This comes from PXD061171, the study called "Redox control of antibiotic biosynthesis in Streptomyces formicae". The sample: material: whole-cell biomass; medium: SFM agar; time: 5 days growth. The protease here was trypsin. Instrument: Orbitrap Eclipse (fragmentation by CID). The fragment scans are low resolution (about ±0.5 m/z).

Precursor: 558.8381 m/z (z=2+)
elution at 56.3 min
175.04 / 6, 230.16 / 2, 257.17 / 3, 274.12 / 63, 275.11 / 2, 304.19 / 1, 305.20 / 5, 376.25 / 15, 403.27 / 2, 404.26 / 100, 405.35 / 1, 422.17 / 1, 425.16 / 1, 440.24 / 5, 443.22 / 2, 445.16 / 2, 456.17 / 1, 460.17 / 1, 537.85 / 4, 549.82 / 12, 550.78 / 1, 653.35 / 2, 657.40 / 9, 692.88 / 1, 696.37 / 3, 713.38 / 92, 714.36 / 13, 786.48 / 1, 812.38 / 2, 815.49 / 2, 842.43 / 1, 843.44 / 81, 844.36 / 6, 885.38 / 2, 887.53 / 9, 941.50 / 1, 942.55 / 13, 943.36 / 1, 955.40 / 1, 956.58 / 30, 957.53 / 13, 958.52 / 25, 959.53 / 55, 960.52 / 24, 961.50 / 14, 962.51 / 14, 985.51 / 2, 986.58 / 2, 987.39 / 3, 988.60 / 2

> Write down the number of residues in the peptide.
Residue count: 8.

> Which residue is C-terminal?
R = arginine.

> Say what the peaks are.
175.04 is y1, 274.12 is y2, 403.27 is y3, 713.38 is y7, 404.26 is b1, 657.40 is b4, 843.44 is b6, 942.55 is b7, 257.17 is y2-NH3, 443.22 is y4-NH3, 376.25 is a1, 815.49 is a6, 549.82 is prec-H2O 2+, 405.35 is b1 M+1, 844.36 is b6 M+1, 943.36 is b7 M+1

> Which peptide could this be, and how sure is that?
(tmtpro)-VPGVGEVR
Confidence in the match: 99%

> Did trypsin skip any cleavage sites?
None.